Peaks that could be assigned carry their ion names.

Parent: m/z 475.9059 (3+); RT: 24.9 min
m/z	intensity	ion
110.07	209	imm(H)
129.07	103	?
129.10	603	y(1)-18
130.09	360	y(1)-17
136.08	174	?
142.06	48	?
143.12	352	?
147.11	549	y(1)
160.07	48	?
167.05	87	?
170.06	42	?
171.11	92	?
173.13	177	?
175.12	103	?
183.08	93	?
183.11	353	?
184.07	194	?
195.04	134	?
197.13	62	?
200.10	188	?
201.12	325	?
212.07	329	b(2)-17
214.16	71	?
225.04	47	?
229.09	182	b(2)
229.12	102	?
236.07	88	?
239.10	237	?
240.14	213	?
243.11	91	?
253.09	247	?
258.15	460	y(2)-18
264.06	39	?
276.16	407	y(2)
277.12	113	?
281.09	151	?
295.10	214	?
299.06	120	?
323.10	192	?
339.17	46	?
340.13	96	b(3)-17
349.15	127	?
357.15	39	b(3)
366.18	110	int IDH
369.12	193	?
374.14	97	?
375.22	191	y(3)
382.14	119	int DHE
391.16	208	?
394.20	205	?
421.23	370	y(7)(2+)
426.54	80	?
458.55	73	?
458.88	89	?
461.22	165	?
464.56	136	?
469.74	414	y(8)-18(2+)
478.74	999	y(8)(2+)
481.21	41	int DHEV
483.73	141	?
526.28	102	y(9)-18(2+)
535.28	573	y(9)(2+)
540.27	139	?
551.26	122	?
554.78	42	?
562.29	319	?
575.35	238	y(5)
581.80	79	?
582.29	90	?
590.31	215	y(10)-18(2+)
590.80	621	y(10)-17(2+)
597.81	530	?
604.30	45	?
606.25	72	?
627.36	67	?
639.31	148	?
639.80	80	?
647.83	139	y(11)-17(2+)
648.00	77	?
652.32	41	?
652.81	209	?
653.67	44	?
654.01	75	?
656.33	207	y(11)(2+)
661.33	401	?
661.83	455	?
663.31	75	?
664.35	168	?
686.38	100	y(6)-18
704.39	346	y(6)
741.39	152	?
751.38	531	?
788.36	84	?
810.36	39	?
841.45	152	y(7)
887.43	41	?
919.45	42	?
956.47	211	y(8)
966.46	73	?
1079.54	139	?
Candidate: NNQIDHEVTVEK [high]
Modifications: none
Theoretical neutral mass: 1424.6896 Da
Precursor mass error: +4.4 ppm
Bonds covered: 10 of 11
Source protein: Midasin (MDN1, Q9NU22)
Position in protein: 1924-1935
Organism: Homo sapiens
Precursor neutral mass: 1424.696 Da

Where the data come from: The specimen is from Homo sapiens. For these spectra the fragmentation method was HCD.